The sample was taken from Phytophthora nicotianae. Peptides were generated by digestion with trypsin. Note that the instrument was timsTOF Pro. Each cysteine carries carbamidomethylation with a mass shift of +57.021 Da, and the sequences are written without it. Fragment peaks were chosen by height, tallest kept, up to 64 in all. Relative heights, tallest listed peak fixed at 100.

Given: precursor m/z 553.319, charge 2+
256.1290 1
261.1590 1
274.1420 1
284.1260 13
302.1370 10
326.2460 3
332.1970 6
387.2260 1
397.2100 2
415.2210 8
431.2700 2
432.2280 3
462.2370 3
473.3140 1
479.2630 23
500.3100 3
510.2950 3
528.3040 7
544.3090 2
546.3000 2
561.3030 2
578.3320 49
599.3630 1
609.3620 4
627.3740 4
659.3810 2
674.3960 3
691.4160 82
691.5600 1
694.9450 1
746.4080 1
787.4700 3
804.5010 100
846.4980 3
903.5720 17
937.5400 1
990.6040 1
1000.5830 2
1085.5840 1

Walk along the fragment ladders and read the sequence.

Taking the precursor at m/z 553.319 with its charge of 2+, we get a neutral mass of 1104.623 Da.

From a start of water plus a proton (19.018), the y ions read from the C-terminal end:
y2 261.1590: +242.1412 = a gap (could be E + L/I, or K + N, in either order)
y3 332.1970: +71.0380 = A
y4 479.2630: +147.0660 = F
y5 578.3320: +99.0690 = V
y6 691.4160: +113.0840 = L/I
y7 804.5010: +113.0850 = L/I
y8 903.5720: +99.0710 = V
y9 990.6040: +87.0320 = S
MH+ - last y ion: 115.03 = D

b ladder from the N-terminus, baseline proton = 1.007:
b? 302.1370: +301.1297 = a gap (residues unknown)
b? 415.2210: +113.0840 = L/I
b? 528.3040: +113.0830 = L/I
b? 627.3740: +99.0700 = V

Result: DSVLLVFA<242.1412>, incomplete where a mass is shown. Any L could be I.

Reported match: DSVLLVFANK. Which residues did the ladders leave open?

- NK: calculated 242.138, observed 242.1412
Whole peptide: calculated 1104.618 Da, measured 1104.623.

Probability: 0.99
Peak identities: 261.1590 y2, 274.1420 a3, 284.1260 b3-H2O, 302.1370 b3, 326.2460 VLL internal, 332.1970 y3, 387.2260 a4, 397.2100 b4-H2O, 415.2210 b4, 431.2700 LVFA internal, 432.2280 VFAN internal, 462.2370 y4-NH3, 473.3140 LLVF internal, 479.2630 y4, 500.3100 a5, 510.2950 b5-H2O, 528.3040 b5, 544.3090 precursor-H2O^2, 561.3030 y5-NH3, 578.3320 y5, 609.3620 b6-H2O, 627.3740 b6, 674.3960 y6-NH3, 691.4160 y6, 787.4700 y7-NH3, 804.5010 y7, 903.5720 y8, 990.6040 y9